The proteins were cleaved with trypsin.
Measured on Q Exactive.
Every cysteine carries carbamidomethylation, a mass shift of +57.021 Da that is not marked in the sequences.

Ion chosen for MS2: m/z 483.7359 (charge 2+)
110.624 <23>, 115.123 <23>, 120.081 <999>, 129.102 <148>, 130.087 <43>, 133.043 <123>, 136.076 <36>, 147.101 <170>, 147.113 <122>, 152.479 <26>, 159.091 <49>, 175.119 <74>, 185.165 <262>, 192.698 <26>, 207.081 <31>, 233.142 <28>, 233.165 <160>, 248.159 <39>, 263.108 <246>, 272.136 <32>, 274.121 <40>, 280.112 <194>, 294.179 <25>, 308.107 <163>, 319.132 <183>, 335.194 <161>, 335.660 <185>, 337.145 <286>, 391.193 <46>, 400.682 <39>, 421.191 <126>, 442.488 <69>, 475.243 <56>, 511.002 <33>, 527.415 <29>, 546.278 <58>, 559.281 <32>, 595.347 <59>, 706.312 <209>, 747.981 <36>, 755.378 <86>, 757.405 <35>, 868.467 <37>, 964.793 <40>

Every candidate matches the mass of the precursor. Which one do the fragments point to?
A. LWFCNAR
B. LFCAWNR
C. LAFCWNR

B, i.e. LFCAWNR.

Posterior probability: 90%
Annotation: immonium F at 120.081; y5 at 706.312; a2 at 233.165; b3 at 421.191; immonium C(cam) at 133.043; y1 at 175.119; y4 at 546.278; y3 at 475.243; immonium W at 159.091; y2-NH3 at 272.136
Likely interfering peptide: VLCFISTK (2+, m/z 484.27): y1 at 147.113; y2 at 248.159; y3 at 335.194; y5 at 595.347; y6 at 755.378; y7 at 868.467